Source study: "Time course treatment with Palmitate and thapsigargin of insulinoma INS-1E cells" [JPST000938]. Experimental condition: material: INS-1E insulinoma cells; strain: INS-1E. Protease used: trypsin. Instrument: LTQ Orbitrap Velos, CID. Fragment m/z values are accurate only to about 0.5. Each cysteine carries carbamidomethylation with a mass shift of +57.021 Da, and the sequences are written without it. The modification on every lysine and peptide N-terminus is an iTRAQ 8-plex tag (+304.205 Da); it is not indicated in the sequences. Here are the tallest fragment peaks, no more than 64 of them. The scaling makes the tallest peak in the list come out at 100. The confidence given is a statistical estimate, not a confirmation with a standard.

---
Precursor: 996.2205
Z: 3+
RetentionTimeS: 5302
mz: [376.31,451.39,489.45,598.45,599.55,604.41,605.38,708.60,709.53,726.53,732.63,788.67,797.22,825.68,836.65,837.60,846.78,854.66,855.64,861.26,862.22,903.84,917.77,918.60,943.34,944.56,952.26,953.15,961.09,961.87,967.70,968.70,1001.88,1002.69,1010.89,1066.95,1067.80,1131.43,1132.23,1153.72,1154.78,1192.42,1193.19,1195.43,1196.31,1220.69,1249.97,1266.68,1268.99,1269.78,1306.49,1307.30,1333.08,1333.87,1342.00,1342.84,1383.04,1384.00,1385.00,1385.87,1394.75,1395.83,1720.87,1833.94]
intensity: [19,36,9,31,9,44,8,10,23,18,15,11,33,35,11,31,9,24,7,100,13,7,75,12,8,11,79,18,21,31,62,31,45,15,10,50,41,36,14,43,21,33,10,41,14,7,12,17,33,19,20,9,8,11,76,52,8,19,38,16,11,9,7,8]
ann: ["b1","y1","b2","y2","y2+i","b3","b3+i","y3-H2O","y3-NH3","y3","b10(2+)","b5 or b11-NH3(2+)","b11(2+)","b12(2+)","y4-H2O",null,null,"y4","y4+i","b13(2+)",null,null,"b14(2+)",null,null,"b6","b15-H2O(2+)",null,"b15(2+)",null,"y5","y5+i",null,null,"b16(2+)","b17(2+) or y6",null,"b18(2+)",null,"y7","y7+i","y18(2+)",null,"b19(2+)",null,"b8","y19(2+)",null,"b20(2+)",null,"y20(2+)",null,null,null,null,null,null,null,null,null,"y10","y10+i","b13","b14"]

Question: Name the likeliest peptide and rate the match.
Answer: AIDALREFNEEGALSVLQQFK
Assignment confidence: very strong

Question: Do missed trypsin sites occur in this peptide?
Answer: Missed cleavage count: 1; located after R6.

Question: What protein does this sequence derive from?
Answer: Heterogeneous nuclear ribonucleoprotein Q (Hnrnpr, Q566E4, Rattus norvegicus), residues 64 to 84; it is shared, with other genes numbering 1.

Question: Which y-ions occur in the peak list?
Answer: y1, y2, y3, y4, y5, y7, y10, y18, y19 and y20.

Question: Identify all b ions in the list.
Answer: b1, b2, b3, b6, b8, b10, b11, b12, b13, b14, b15, b16, b18, b19 and b20.